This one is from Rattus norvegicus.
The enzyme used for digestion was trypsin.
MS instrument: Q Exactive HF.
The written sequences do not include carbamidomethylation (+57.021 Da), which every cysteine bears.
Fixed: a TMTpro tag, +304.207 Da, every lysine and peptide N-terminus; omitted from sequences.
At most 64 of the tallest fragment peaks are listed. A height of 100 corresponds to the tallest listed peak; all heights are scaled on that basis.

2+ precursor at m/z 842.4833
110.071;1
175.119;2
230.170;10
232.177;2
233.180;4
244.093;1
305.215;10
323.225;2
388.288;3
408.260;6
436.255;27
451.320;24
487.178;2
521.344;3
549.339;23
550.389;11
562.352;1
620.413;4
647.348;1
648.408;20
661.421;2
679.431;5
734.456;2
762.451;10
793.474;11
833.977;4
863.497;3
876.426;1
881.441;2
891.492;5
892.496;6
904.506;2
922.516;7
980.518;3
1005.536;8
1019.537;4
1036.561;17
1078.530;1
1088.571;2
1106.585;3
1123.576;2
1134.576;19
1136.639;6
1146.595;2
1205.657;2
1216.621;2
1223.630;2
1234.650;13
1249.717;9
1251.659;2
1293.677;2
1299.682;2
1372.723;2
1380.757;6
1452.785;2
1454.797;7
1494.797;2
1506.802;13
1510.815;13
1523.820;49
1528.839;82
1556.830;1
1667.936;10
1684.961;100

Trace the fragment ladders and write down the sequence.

Precursor m/z 842.4833, charge 2+, neutral mass 1682.952 Da.

We read the y series from the C-terminus, starting from water plus a proton (19.018):
y1 451.320: +432.302 = K(+304.21)
y2 550.389: +99.069 = V
y3 679.431: +129.042 = E
y4 793.474: +114.043 = N
y5 922.516: +129.042 = E
y6 1036.561: +114.045 = N
From the last y ion up to MH+: 647.40 = a gap, left open

The b-ion series, read from the N-terminus, with a start of 1.007 (one proton):
b1 436.255: +435.248 = M with the terminal +304.21
b2 549.339: +113.084 = L/I
b3 648.408: +99.069 = V
b4 762.451: +114.043 = N
b5 891.492: +129.041 = E
b6 1005.536: +114.044 = N
b7 1134.576: +129.040 = E
The last b ion falls 531.37 short of MH+ minus water, which corresponds to a mass that would fit K(+304.21) + V

MLVNENEVK matches; calculated mass 1682.952 Da. The ladders do not distinguish L from I.

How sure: confident
Matched peaks:
* 451.320 = y1+
* 550.389 = y2+
* 679.431 = y3+
* 793.474 = y4+
* 922.516 = y5+
* 1036.561 = y6+
* 436.255 = b1+
* 549.339 = b2+
* 648.408 = b3+
* 762.451 = b4+
* 891.492 = b5+
* 1005.536 = b6+
* 1134.576 = b7+
* 661.421 = y3-H2O+
* 904.506 = y5-H2O+
* 1019.537 = y6-NH3+
* 1216.621 = b8-NH3+
* 408.260 = a1+
* 521.344 = a2+
* 620.413 = a3+
* 734.456 = a4+
* 863.497 = a5+
* 1106.585 = a7+
* 833.977 = parent-NH3++
* 487.178 = NENE internal
* 305.215 = cleaved tag
Probably co-isolated: SAVFTVENGSTIR/2 at m/z 842.96, with y1+ 175.119, b3+ 562.352, y6+ 647.348, y10+ 1123.576, y12+ 1293.677, b12+ 1510.815